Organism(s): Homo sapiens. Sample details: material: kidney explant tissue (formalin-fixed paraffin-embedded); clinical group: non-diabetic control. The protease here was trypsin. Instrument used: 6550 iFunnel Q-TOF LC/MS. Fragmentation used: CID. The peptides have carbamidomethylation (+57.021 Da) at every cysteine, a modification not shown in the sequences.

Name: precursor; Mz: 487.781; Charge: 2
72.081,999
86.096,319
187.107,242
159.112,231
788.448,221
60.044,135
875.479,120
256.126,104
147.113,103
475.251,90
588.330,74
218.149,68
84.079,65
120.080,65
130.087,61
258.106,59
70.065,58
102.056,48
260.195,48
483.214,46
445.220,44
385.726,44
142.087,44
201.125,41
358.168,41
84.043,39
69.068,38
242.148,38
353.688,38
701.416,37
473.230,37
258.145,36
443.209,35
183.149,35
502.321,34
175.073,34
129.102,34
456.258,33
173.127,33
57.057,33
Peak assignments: imm V (72.08); imm L/I (86.10); b2 (187.11); a2 (159.11); y7 (788.45); imm S (60.04); y8 (875.48); b3-18 (256.13); y1 (147.11); y4 (475.25); y5 (588.33); y2 (218.15); y1-17 (130.09); int QE (258.11); y7-18^2+ (385.73); y2-17 (201.13); imm E-18 (84.04); int LQ (242.15); y6 (701.42); y1-18 (129.10)
Putative IDs:
1. VSSLLQEAK [0.99]
Molecular formula: C42H75N11O15
Monoisotopic mass: 973.5444 Da
Matched intensity: 78%
Source protein: Formimidoyltransferase-cyclodeaminase (FTCD, O95954)
Protein positions: 518-526
Species: Homo sapiens
Order taken from the database: Q6-E7